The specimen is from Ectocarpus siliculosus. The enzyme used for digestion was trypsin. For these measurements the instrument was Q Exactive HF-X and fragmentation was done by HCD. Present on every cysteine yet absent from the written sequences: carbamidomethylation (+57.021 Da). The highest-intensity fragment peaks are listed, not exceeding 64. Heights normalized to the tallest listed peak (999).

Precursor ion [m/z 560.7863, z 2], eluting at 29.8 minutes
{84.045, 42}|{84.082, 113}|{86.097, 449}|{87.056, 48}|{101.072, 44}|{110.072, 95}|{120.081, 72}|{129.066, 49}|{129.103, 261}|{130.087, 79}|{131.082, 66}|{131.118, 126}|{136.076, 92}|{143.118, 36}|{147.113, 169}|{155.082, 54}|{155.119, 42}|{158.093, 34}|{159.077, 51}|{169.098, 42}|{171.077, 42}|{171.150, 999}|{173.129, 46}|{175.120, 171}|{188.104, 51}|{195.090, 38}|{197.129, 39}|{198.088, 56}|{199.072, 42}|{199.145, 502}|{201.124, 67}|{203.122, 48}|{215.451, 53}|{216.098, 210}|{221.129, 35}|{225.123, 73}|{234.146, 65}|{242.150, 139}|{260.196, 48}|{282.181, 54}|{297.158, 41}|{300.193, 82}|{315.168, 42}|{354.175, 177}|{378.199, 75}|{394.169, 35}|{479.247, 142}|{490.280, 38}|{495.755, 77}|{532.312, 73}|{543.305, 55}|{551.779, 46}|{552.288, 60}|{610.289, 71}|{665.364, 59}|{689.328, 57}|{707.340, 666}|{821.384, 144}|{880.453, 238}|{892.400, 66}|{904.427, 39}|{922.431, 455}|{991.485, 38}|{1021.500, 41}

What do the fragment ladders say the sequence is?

Precursor m/z 560.7863, charge 2+, neutral mass 1119.558 Da.

Here is the y series, read from the C-terminus and starting from water plus a proton (19.018):
y1 147.113: +128.095 = K
y2 234.146: +87.033 = S
y4 378.199: +144.053 = possibly G + S (order not shown)
y5 479.247: +101.048 = T
y6 610.289: +131.042 = M
y7 707.340: +97.051 = P
y8 821.384: +114.044 = N
y9 922.431: +101.047 = T
y10 1021.500: +99.069 = V
Beyond the last y ion, up to the whole peptide (MH+): 99.07 = V

b series, read from the N-terminus, starting from a proton (1.007):
b2 199.145: +198.138 = maybe V + V
b3 300.193: +101.048 = T

Result: VVTNPMT(144.053 Da)SK, incomplete where a mass is shown.

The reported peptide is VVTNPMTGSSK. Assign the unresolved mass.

- GS: calculated 144.053, observed 144.053
Its calculated mass is 1119.559 Da, and the precursor gives 1119.558.

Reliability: very strong
Fragment annotation:
a2	171.15
y7	707.34
b2	199.15
y9	922.43
y1-H2O	129.10
TN internal	216.10
y7++	354.18
y1	147.11
y8	821.38
y5	479.25
Imm-K-NH3	84.08
b3	300.19
y1-NH3	130.09
y4	378.20
y6	610.29
VT internal	201.12
TG-CO internal	131.08
y2	234.15
y7-H2O	689.33
TN-H2O internal	198.09
b3-H2O	282.18
TN-CO internal	188.10
TG internal	159.08
Imm-N	87.06
VT-CO internal	173.13
precursor-H2O++	551.78
VTN internal	315.17
y10	1021.50
VTN-H2O internal	297.16
y9-H2O	904.43